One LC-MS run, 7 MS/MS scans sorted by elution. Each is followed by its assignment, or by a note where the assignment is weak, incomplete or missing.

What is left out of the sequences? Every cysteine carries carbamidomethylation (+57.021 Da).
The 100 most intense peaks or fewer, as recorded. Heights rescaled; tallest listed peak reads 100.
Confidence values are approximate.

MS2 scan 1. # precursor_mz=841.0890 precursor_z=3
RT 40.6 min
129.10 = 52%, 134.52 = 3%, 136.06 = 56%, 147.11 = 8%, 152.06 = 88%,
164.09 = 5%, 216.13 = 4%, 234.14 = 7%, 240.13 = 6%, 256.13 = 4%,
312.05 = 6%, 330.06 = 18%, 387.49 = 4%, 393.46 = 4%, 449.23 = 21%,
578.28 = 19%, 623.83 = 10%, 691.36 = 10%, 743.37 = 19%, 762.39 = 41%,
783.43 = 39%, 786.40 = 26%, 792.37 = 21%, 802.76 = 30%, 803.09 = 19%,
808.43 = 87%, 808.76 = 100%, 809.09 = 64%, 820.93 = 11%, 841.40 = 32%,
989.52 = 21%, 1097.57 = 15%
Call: KTGPLSAQPS(+79.97)VEKENLAIESQSK 90%
Peak identities:
* 147.11 = y1
* 234.14 = y2
* 449.23 = y4
* 578.28 = y5
* 691.36 = y6
* 762.39 = y7
* 989.52 = y9
* 623.83 = y11++
* 783.43 = b8
* 129.10 = y1-H2O
* 216.13 = y2-H2O
* 820.93 = y15-H3PO4++
* 1097.57 = y21-H3PO4++
* 808.43 = prec-H3PO4+++
* 256.13 = internal TGP
* 808.76 = prec-H3PO4+++ isotope
* 809.09 = prec-H3PO4+++ 2nd isotope

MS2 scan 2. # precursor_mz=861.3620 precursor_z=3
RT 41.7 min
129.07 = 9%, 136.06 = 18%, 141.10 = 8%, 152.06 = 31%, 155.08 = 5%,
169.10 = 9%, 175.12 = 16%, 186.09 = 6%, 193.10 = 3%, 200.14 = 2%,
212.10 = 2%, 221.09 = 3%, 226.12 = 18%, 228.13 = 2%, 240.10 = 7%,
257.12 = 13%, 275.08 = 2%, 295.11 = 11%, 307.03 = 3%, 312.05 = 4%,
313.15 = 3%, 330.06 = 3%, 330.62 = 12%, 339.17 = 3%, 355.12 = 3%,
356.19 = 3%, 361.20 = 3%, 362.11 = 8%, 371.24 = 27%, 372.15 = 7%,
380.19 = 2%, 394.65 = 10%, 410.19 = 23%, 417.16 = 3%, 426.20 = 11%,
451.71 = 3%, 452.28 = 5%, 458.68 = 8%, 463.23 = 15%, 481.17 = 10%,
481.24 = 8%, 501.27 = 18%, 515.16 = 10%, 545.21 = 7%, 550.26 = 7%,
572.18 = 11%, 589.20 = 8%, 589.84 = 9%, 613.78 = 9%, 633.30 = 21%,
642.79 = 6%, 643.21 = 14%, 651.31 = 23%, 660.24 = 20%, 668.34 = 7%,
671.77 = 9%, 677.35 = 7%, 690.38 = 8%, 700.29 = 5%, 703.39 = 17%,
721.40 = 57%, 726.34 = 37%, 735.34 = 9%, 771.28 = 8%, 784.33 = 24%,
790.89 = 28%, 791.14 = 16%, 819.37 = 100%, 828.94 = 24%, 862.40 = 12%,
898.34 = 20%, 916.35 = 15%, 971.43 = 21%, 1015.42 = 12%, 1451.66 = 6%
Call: QENCGAQQVPAGPGTST(+79.97)PPSS(+79.97)PVR 45%; or QENCGAQQVPAGPGT(+79.97)STPPSS(+79.97)PVR 20%; or QENCGAQQVPAGPGTS(+79.97)TPPSS(+79.97)PVR 15%; or QENCGAQQVPAGPGTST(+79.97)PPS(+79.97)SPVR 5%
These differ only in where the modification sits.
Peak identities, taking the likeliest candidate:
* 175.12 = y1
* 371.24 = y3
* 819.37 = y7
* 410.19 = y7++
* 671.77 = y12++
* 700.29 = y13++
* 784.33 = y15++
* 372.15 = b3
* 589.20 = b5
* 660.24 = b6
* 916.35 = b8
* 1015.42 = b9
* 721.40 = y7-H3PO4
* 361.20 = y7-H3PO4++
* 451.71 = y8-H3PO4++
* 735.34 = y15-H3PO4++
* 240.10 = b2-H2O
* 355.12 = b3-NH3
* 515.16 = b4-NH3
* 572.18 = b5-NH3
* 643.21 = b6-NH3
* 771.28 = b7-NH3
* 898.34 = b8-H2O
* 141.10 = internal PA-CO
* 155.08 = internal GP
* 169.10 = internal PA
* 200.14 = internal QV-CO
* 212.10 = internal GPG
* 226.12 = internal PAG
* 228.13 = internal QV
* 257.12 = internal QQ
* 275.08 = internal NC
* 313.15 = internal GPGT
* 356.19 = internal QQV
* 380.19 = internal PAGPG
* 417.16 = internal CGAQ
* 481.24 = internal PAGPGT

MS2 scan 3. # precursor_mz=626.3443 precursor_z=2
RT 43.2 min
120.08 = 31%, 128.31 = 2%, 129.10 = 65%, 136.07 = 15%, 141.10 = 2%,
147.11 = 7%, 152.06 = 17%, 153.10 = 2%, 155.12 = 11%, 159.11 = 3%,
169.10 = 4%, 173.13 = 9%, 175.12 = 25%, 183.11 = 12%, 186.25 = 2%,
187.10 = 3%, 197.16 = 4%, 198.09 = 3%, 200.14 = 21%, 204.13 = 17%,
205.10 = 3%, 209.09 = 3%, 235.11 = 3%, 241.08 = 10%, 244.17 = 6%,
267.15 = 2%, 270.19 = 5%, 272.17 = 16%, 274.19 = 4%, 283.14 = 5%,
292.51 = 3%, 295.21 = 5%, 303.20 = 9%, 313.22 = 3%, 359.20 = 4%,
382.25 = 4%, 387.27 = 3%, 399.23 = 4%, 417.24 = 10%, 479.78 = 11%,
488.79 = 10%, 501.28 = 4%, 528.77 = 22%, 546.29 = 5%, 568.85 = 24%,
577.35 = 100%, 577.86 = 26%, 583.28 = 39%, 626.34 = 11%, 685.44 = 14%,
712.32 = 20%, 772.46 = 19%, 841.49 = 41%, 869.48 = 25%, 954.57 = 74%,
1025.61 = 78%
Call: KAIS(+79.97)SANLLVR 95%
Peak identities:
* 175.12 = y1
* 274.19 = y2
* 387.27 = y3
* 685.44 = y6
* 772.46 = y7
* 200.14 = b2
* 313.22 = b3
* 841.49 = y8-H3PO4
* 954.57 = y9-H3PO4
* 1025.61 = y10-H3PO4
* 183.11 = b2-NH3
* 295.21 = b3-H2O
* 382.25 = b4-H3PO4
* 577.35 = prec-H3PO4++
* 626.34 = prec++
* 577.86 = prec-H3PO4++ isotope

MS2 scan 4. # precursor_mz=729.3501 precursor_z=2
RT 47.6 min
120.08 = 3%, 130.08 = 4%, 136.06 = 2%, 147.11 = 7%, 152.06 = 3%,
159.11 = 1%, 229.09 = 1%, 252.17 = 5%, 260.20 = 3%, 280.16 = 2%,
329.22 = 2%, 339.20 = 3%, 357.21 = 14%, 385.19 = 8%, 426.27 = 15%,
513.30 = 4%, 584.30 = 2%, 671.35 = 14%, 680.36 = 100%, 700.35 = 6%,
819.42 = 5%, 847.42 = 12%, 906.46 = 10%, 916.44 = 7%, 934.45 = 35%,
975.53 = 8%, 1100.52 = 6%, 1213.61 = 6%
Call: NNRPAFFSPS(+79.97)LK 98%
Peak identities:
* 147.11 = y1
* 260.20 = y2
* 229.09 = b2
* 385.19 = b3
* 700.35 = b6
* 847.42 = b7
* 934.45 = b8
* 130.08 = y1-NH3
* 329.22 = y3-H3PO4
* 426.27 = y4-H3PO4
* 513.30 = y5-H3PO4
* 975.53 = y9-H3PO4
* 916.44 = b8-H2O
* 1100.52 = b10-H3PO4
* 1213.61 = b11-H3PO4
* 819.42 = a7
* 906.46 = a8
* 680.36 = prec-H3PO4++
* 120.08 = immonium F

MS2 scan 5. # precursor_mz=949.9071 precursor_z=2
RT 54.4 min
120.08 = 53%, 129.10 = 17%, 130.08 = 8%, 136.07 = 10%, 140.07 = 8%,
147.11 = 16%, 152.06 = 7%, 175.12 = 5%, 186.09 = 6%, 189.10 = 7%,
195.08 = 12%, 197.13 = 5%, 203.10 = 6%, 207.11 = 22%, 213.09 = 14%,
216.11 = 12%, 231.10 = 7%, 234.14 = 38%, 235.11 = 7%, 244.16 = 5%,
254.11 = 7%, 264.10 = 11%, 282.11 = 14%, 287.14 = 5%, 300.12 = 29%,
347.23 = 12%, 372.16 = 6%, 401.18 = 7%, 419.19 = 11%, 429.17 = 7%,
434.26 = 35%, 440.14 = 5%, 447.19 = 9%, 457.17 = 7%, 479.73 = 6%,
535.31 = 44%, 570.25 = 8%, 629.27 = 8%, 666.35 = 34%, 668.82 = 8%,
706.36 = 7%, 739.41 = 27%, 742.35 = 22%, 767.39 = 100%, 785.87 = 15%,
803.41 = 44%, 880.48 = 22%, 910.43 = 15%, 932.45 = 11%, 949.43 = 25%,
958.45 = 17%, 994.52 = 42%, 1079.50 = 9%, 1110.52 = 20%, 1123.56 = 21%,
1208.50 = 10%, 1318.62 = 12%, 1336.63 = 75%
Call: ETSFGS(+79.97)SENITMTSLSK 90%; or ETSFGSS(+79.97)ENITMTSLSK 10%
These differ only in where the modification sits.
Peak identities, taking the likeliest candidate:
* 147.11 = y1
* 234.14 = y2
* 347.23 = y3
* 434.26 = y4
* 535.31 = y5
* 666.35 = y6
* 767.39 = y7
* 880.48 = y8
* 994.52 = y9
* 1123.56 = y10
* 231.10 = b2
* 129.10 = y1-H2O
* 130.08 = y1-NH3
* 1336.63 = y13-H3PO4
* 668.82 = y13-H3PO4++
* 742.35 = y14-H3PO4++
* 785.87 = y15-H3PO4++
* 213.09 = b2-H2O
* 300.12 = b3-H2O
* 447.19 = b4-H2O
* 203.10 = a2
* 207.11 = internal SF-CO
* 235.11 = internal SF
* 120.08 = immonium F

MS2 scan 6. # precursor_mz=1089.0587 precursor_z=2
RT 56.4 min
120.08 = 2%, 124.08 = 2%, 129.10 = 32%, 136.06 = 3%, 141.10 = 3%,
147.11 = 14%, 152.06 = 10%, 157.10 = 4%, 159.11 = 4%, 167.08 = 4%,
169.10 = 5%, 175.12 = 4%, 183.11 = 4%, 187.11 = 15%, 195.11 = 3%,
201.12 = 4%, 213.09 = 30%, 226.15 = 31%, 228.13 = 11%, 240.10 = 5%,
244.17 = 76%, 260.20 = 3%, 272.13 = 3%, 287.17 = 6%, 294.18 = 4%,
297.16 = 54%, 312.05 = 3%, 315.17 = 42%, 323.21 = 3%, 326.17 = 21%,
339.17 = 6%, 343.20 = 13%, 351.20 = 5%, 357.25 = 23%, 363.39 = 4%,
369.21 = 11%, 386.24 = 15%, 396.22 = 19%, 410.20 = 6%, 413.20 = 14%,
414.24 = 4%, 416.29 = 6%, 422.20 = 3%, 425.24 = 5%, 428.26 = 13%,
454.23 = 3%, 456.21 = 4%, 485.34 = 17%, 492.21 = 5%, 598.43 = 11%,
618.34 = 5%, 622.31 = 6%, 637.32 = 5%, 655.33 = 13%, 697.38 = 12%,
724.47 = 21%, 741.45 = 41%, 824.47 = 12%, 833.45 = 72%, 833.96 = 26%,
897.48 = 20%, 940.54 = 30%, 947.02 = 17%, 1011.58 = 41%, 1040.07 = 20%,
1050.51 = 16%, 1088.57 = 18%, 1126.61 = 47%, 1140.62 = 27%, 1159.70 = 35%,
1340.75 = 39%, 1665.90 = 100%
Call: VSVGAPDLSLEASEGS(+79.97)IKLPK 90%; or VSVGAPDLSLEAS(+79.97)EGSIKLPK 5%
These differ only in where the modification sits.
Peak identities, taking the likeliest candidate:
* 147.11 = y1
* 244.17 = y2
* 357.25 = y3
* 485.34 = y4
* 598.43 = y5
* 187.11 = b2
* 343.20 = b4
* 414.24 = b5
* 129.10 = y1-H2O
* 724.47 = y7-H3PO4
* 940.54 = y9-H3PO4
* 1011.58 = y10-H3PO4
* 1140.62 = y11-H3PO4
* 1340.75 = y13-H3PO4
* 1665.90 = y16-H3PO4
* 833.45 = y16-H3PO4++
* 897.48 = y18-H3PO4++
* 947.02 = y19-H3PO4++
* 169.10 = b2-H2O
* 396.22 = b5-H2O
* 159.11 = a2
* 386.24 = a5
* 1040.07 = prec-H3PO4++
* 157.10 = internal VG
* 183.11 = internal LS-H2O
* 201.12 = internal LS
* 213.09 = internal PD
* 228.13 = internal VGA
* 315.17 = internal SVGA
* 326.17 = internal PDL
* 413.20 = internal PDLS
* 655.33 = internal PDLSLE
* 833.96 = y16-H3PO4++ isotope

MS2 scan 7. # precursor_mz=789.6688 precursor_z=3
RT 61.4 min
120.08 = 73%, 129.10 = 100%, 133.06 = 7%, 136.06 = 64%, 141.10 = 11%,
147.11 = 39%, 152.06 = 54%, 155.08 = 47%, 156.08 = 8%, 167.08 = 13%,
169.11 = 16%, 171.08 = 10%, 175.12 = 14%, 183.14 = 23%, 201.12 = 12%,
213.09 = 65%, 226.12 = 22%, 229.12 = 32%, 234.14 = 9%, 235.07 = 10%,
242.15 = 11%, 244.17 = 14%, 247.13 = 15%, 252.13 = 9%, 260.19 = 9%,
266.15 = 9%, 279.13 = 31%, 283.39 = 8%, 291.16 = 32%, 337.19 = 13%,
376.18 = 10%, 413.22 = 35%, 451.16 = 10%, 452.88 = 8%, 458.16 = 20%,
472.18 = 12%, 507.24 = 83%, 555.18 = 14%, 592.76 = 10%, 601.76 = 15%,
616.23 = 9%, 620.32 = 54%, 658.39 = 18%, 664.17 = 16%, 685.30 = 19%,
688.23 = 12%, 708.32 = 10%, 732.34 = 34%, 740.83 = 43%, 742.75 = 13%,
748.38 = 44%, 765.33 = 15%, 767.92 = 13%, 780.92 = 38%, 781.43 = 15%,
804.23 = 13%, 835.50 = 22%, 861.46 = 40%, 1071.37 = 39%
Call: M(+15.99)SS(+79.97)FDASLPDMNNLQISEGSK 65%; or M(+15.99)SSFDAS(+79.97)LPDMNNLQISEGSK 15%; or M(+15.99)S(+79.97)SFDASLPDMNNLQISEGSK 15%
These differ only in where the modification sits.
Peak identities, taking the likeliest candidate:
* 147.11 = y1
* 234.14 = y2
* 291.16 = y3
* 507.24 = y5
* 620.32 = y6
* 748.38 = y7
* 861.46 = y8
* 235.07 = b2
* 664.17 = b5
* 129.10 = y1-H2O
* 708.32 = y13-NH3++
* 171.08 = b2-CH4SO
* 451.16 = b4-H3PO4
* 804.23 = b7-H2O
* 685.30 = internal PDMNNL
* 120.08 = immonium F

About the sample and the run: The sample comes from Homo sapiens. Sample conditions: material: cancer cell line. enzyme=trypsin. The instrument was Q Exactive Plus.